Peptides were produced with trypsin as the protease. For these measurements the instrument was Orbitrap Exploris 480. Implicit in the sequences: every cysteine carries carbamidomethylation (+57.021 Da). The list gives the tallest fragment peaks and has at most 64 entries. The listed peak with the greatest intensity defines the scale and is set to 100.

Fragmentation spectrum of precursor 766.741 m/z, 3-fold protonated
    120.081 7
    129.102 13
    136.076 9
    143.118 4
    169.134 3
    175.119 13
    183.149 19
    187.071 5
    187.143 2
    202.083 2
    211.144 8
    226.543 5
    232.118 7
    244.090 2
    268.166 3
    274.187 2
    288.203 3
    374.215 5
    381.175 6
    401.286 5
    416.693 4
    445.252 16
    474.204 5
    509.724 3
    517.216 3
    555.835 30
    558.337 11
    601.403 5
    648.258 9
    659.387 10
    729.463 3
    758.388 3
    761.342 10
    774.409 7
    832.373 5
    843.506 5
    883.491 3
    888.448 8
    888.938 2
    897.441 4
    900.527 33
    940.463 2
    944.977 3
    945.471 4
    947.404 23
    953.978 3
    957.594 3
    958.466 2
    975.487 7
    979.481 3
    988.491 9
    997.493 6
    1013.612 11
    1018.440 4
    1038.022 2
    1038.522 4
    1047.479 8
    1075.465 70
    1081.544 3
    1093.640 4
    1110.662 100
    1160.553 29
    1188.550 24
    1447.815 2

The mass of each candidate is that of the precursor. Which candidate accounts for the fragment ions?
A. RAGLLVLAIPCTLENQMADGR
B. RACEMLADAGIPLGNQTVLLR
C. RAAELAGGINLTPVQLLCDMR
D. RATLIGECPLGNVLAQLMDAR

Final answer: B, RACEMLADAGIPLGNQTVLLR.

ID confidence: firm
Peak labels: {"y1+": 175.119, "y2+": 288.203, "y3+": 401.286, "y5+": 601.403, "y6+": 729.463, "y7+": 843.506, "y8+": 900.527, "y9+": 1013.612, "y10+": 1110.662, "y10++": 555.835, "b4+": 517.216, "b5+": 648.258, "b6+": 761.342, "b6++": 381.175, "b7+": 832.373, "b7++": 416.693, "b8+": 947.404, "b8++": 474.204, "b9+": 1018.440, "b9++": 509.724, "b10+": 1075.465, "b11+": 1188.550, "y8-NH3+": 883.491, "y10-NH3+": 1093.640, "b18-H2O++": 940.463, "b19-NH3++": 997.493, "a11+": 1160.553, "int IP-CO": 183.149, "int AD": 187.071, "int IP": 211.144, "int DAG": 244.090, "int GIP": 268.166}